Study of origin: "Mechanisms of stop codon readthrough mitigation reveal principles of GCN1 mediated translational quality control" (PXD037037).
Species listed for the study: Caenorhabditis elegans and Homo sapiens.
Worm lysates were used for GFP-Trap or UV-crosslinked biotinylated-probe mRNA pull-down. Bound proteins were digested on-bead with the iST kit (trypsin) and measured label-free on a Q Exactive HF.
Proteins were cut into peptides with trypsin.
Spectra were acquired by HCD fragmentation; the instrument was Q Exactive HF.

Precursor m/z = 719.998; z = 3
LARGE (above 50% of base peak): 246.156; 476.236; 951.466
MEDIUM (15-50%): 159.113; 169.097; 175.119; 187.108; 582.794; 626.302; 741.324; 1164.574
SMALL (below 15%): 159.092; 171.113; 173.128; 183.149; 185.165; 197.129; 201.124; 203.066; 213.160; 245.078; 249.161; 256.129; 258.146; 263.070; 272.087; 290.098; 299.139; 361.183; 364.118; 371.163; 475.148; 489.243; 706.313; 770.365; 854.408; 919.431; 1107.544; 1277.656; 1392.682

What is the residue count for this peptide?
Peptide length = 20 residues.

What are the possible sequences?
VSSDETM(ox)DIGGVPLDHQDAR - firm

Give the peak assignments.
159.113 -> a2; 169.097 -> b2-H2O; 171.113 -> IG internal; 175.119 -> y1; 187.108 -> b2; 197.129 -> VP internal; 203.066 -> SD internal; 245.078 -> DE internal; 246.156 -> y2; 256.129 -> b3-H2O; 263.070 -> M(ox)D internal; 272.087 -> SSD-H2O internal; 290.098 -> SSD internal; 361.183 -> y3; 364.118 -> TM(ox)D internal; 371.163 -> y6 2+; 476.236 -> y8 2+; 489.243 -> y4; 582.794 -> y11 2+; 626.302 -> y5; 706.313 -> PLDHQD internal; 741.324 -> y6; 770.365 -> y14 2+; 854.408 -> y7; 951.466 -> y8; 1107.544 -> y10; 1164.574 -> y11; 1277.656 -> y12; 1392.682 -> y13

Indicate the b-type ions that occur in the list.
b2.

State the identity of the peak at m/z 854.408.
For m/z 854.408, the assignment is y7: the last 7 residues (LDHQDAR), charge 1+.